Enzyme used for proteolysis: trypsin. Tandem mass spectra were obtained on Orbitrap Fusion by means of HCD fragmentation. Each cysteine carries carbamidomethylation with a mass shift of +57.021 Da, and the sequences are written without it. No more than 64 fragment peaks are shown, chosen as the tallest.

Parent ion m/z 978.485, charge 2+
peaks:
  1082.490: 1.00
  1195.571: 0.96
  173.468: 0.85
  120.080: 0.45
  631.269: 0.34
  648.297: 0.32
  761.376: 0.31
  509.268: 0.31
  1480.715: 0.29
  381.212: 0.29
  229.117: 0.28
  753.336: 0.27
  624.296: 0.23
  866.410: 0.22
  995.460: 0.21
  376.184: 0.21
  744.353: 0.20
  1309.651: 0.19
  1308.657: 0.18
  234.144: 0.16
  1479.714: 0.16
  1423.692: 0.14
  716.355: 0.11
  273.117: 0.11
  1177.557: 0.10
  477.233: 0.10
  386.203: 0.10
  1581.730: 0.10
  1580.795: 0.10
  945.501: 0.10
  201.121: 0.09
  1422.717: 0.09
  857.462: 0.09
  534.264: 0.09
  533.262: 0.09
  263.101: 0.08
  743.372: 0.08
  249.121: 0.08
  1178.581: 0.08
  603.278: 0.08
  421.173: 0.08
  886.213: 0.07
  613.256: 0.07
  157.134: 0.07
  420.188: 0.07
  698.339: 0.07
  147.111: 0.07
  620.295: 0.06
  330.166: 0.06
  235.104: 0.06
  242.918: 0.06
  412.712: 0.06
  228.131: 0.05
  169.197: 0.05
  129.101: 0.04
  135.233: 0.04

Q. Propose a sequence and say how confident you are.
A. IDFTGNIISEIEDGAFSK
Reliability: 99%

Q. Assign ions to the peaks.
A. 147.111 is y1 +K | 234.144 is y2 +S | 381.212 is y3 +F | 509.268 is y5 +GA | 624.296 is y6 +D | 753.336 is y7 +E | 866.410 is y8 +I | 995.460 is y9 +E | 1082.490 is y10 +S | 1195.571 is y11 +I | 1308.657 is y12 +I | 1422.717 is y13 +N | 1479.714 is y14 +G | 1580.795 is y15 +T | 229.117 is b2 +ID | 376.184 is b3 +F | 477.233 is b4 +T | 648.297 is b6 +GN | 761.376 is b7 +I | 129.101 is y1-H2O | 1177.557 is y11-H2O | 631.269 is b6-NH3 | 743.372 is b7-H2O | 744.353 is b7-NH3 | 201.121 is a2 | 228.131 is int. NI | 235.104 is int. FS | 249.121 is int. FT | 263.101 is int. DF | 273.117 is int. TGN | 330.166 is int. ISE | 386.203 is int. TGNI | 420.188 is int. FTGN | 120.080 is F immonium | 1309.651 is y12 M+1

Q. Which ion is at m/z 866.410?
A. That peak, m/z 866.410, is y8: the last 8 residues (IEDGAFSK), charge 1+.

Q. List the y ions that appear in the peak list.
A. y1, y2, y3, y5, y6, y7, y8, y9, y10, y11, y12, y13, y14 and y15.

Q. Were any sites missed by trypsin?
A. No site was missed.